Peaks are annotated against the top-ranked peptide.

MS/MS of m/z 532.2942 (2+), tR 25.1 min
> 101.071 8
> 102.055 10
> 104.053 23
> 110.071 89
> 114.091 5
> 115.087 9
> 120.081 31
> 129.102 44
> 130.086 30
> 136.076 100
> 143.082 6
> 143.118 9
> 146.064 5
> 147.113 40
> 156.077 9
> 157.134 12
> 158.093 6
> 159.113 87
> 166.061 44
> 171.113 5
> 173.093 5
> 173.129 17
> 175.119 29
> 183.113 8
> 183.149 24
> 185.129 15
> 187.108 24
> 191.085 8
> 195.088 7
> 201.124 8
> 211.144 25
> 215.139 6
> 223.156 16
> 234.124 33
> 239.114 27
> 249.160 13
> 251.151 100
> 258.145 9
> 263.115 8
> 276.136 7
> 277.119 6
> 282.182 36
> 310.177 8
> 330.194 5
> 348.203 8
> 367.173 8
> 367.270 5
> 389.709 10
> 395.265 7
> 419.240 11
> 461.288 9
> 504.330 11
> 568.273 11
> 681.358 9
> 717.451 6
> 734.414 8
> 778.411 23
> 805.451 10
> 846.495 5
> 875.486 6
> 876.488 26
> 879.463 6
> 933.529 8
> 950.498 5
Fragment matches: [(175.119, "y1 +R"), (568.273, "y4 +EYT"), (681.358, "y5 +I"), (778.411, "y6 +P"), (389.709, "y6++"), (879.463, "y7 +T"), (950.498, "y8 +A"), (185.129, "b2 +IA"), (158.093, "y1-NH3"), (157.134, "a2"), (102.055, "imm(E)"), (136.076, "imm(Y)")]
Interpretation: IATPIEYTR
Match probability: 0.95
Modifications: none | Calculated mass: 1062.5710 Da | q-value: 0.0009 | Measured neutral mass: 1062.574 Da | Cleavage: one end was not made by the enzyme | Residues whose order the peaks leave open: E6-T8

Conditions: Protease: trypsin. How were the ions fragmented? By HCD.